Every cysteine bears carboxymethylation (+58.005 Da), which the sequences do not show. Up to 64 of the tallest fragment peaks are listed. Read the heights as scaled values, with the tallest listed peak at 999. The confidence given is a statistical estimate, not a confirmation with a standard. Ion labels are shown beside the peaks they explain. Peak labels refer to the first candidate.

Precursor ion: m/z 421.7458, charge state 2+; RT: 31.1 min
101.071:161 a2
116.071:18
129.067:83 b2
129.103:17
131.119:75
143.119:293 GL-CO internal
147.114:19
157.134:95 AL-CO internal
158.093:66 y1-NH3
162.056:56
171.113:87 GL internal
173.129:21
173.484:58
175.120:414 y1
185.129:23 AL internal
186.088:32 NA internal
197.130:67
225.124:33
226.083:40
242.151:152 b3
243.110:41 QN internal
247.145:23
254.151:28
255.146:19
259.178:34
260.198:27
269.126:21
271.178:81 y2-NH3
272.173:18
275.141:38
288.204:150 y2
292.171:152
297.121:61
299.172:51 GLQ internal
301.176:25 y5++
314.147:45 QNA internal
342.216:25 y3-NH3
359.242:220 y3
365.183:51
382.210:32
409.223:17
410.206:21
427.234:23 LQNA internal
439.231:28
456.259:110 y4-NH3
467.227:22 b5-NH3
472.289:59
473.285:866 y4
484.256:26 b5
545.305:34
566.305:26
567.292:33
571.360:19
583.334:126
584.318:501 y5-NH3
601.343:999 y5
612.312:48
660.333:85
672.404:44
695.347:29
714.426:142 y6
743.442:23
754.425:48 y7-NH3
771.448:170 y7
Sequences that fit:
* AGLQNALR [almost certain, 99%]
Theoretical neutral mass: 841.4770 Da
Precursor mass error: +0.1 ppm
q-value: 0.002
Neutral mass: 841.477 Da
Residues whose order the peaks leave open: none

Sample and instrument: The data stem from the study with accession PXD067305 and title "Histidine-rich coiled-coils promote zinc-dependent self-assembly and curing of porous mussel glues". Source organism: Mytilus edulis. The study examines a histidine-rich mussel foot protein (mefp-12) and its role in zinc-dependent assembly and curing of mussel adhesive plaques. Gel bands of mussel glue proteins were analysed by proteomics to identify proteins. The peptides result from digestion with trypsin. Tandem mass spectra were obtained on Orbitrap Fusion.